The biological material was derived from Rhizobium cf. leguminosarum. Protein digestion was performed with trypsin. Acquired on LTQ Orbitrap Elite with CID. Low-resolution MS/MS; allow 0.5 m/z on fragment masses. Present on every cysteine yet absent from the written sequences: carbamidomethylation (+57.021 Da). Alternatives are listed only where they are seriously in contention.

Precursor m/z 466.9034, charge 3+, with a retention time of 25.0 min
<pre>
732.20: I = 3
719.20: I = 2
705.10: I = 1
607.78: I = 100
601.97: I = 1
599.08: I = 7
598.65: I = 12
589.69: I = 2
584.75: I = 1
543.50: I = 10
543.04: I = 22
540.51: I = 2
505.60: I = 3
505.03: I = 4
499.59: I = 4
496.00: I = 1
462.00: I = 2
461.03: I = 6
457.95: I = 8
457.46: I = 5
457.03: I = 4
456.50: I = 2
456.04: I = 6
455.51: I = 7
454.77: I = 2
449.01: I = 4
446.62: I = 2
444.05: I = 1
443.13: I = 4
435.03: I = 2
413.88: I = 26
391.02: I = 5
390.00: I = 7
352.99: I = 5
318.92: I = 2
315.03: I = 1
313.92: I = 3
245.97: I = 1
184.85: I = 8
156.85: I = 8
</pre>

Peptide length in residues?
The peptide is 14 residues long.

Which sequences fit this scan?
ALESSVHDVAASGR
Conf.: 0.99
Could also be: none in contention

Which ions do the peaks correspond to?
y12++ at 607.78; y12-H2O++ at 598.65; y11++ at 543.50; a2 or y1-H2O at 156.85; b2 at 184.85; y4 at 390.00; y9++ at 456.04; b10++ at 505.03; y10++ at 499.59; b3 at 313.92; b11++ at 540.51

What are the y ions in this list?
y4, y9, y10, y11 and y12.

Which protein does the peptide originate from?
Arginase (A4A59_01305, A0A154IM81, Rhizobium leguminosarum), residues 79 to 92; it is shared, with other genes numbering 7.